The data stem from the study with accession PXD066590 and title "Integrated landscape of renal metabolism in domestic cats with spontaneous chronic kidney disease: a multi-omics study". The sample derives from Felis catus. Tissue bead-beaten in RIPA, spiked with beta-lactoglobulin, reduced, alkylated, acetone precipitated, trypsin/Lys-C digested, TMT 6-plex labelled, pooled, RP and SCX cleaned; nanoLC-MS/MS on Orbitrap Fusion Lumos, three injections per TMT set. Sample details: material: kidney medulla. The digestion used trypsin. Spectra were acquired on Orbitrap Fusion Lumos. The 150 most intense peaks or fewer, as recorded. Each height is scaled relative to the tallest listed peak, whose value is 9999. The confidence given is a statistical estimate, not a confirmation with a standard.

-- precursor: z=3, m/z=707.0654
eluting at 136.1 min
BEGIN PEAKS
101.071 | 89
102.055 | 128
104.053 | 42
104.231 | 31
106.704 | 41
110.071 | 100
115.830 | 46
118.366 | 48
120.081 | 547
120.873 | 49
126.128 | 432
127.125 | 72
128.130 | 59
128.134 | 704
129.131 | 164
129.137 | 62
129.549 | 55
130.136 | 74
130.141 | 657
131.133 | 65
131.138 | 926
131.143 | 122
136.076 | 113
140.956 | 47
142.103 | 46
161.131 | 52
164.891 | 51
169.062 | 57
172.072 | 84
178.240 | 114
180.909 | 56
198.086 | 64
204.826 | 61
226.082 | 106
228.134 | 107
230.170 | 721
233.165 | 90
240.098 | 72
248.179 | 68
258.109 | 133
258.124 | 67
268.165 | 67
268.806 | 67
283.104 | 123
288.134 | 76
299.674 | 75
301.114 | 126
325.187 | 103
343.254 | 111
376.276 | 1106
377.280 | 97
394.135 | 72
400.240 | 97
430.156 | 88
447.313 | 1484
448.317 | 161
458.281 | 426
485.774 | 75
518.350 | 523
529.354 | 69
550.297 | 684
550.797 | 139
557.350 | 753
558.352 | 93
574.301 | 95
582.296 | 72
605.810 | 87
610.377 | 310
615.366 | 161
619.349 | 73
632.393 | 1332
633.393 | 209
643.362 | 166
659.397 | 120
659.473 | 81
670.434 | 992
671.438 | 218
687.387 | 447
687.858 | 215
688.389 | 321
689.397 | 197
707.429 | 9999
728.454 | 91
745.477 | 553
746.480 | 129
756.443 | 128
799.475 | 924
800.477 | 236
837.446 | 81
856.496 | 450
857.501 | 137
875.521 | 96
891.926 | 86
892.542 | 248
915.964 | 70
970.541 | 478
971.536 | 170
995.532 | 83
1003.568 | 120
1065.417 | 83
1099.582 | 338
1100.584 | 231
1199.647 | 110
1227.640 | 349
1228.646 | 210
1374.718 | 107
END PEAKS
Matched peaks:
y1 376.276
y2 447.313
y3 518.350
y4 632.393
y5 745.477
y6 892.542
b1 343.254
b2 458.281
b3 557.350
b4 670.434
b5 799.475
b6 856.496
b7 970.541
b8 1099.582
b9 1227.640
b10 1374.718
y4-NH3 615.366
y5-NH3 728.454
y6-NH3 875.521
y7-NH3 1003.568
a3 529.354
a9 1199.647
internal GN 172.072
internal IN 228.134
internal EQ-H2O 240.098
internal EQ 258.109
internal EGN-H2O 283.104
internal EGN 301.114
internal EGNE 430.156
imm(Q) 101.071
imm(E) 102.055
imm(F) 120.081
intact tag 230.170
reporter ion 126.128
reporter ion 127.125
reporter ion 128.130
reporter ion 128.134
reporter ion 129.131
reporter ion 129.137
reporter ion 130.136
reporter ion 130.141
reporter ion 131.133
reporter ion 131.138
reporter ion 131.143
y1 isotope 377.280
y2 isotope 448.317
b3 isotope 558.352
y4 isotope 633.393
b4 isotope 671.438
y5 isotope 746.480
b5 isotope 800.477
b6 isotope 857.501
b7 isotope 971.536
b8 isotope 1100.584
b9 isotope 1228.646
Candidate: [TMT6plex]-IDVLEGNEQFINAAK[TMT6plex] (very high)
Mods: a TMT 6/10/11-plex tag on the N-terminus and a TMT 6/10/11-plex tag on K15
Molecular formula: C89[13C]8H157N21[15N]2O29
Error: +0.8 ppm
Share of listed intensity explained: 54%
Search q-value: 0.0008
Protein match: Trypsin (P00761)
Organism: Sus scrofa
Neutral mass: 2118.174 Da
Specificity: one end was not made by the enzyme
Order not fixed by the main ion series: none